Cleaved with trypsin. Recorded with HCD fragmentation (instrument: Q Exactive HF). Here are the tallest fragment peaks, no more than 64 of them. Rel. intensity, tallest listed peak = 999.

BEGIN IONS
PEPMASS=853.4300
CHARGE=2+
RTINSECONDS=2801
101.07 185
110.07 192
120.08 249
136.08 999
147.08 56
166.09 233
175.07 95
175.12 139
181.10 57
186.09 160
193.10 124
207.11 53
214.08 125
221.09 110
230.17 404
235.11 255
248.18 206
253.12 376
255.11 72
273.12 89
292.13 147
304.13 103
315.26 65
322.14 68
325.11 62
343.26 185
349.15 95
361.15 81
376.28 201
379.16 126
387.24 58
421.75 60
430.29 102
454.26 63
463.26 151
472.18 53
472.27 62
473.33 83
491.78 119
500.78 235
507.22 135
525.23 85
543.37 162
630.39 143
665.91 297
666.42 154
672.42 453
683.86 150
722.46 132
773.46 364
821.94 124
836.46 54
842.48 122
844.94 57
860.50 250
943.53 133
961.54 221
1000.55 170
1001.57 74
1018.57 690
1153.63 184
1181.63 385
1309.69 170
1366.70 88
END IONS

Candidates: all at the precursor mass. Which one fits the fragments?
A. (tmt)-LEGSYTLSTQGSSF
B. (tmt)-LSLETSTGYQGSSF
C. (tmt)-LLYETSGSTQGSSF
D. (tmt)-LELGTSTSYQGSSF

It is B, (tmt)-LSLETSTGYQGSSF.

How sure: high
Ion assignments:
imm Q 101.07
imm F 120.08
imm Y 136.08
int. SS-CO 147.08
y1 166.09
int. SS 175.07
int. QG 186.09
int. GY-CO 193.10
int. GY 221.09
cleaved tag 230.17
y2-H2O 235.11
y2 253.12
int. QGS-H2O 255.11
int. QGS 273.12
int. YQ 292.13
a1 315.26
y3-H2O 322.14
b1 343.26
int. GYQ 349.15
y4-H2O 379.16
b2 430.29
y5-H2O 507.22
y5 525.23
b3 543.37
b4 672.42
b5 773.46
b6-H2O 842.48
b6 860.50
b7-H2O 943.53
b7 961.54
b8-H2O 1000.55
b8 1018.57
a9 1153.63
b9 1181.63
b10 1309.69